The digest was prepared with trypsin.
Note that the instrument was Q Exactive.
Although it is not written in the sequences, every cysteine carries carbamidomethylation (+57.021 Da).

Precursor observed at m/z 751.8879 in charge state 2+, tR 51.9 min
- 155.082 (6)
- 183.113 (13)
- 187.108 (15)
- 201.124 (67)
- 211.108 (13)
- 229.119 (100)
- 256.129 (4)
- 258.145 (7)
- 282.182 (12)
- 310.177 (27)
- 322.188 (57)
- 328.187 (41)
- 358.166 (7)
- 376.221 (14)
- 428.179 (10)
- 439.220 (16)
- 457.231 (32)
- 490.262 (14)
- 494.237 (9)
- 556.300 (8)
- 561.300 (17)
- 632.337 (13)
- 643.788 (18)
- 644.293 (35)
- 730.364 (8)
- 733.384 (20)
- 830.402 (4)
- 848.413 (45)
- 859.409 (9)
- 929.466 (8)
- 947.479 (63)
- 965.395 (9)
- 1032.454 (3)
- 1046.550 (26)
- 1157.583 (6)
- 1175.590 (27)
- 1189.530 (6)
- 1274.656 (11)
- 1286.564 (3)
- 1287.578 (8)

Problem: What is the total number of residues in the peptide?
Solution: It contains 14 residues.

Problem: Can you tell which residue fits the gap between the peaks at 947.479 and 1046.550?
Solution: It works out to 99.071, which fits valine (V) (residue mass 99.068).

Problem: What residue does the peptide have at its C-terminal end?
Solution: K, that is, lysine.

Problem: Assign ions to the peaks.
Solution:
376.221  y(3)
490.262  y(4)
561.300  y(5)
632.337  y(6)
733.384  y(7)
848.413  y(8)
947.479  y(9)
1046.550  y(10)
1175.590  y(11)
1274.656  y(12)
229.119  b(2)
328.187  b(3)
457.231  b(4)
556.300  b(5)
258.145  y(2)-NH3
830.402  y(8)-H2O
929.466  y(9)-H2O
1157.583  y(11)-H2O
211.108  b(2)-H2O
310.177  b(3)-H2O
439.220  b(4)-H2O
201.124  a(2)

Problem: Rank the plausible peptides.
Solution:
1. EVVEVVDTAANTQK	99%

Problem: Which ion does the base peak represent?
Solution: The peak at m/z 229.119 is the ion b(2), which here means the first 2 residues (EV), charge 1+.

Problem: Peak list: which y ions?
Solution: y3, y4, y5, y6, y7, y8, y9, y10, y11 and y12.

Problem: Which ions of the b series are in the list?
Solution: b2, b3, b4 and b5.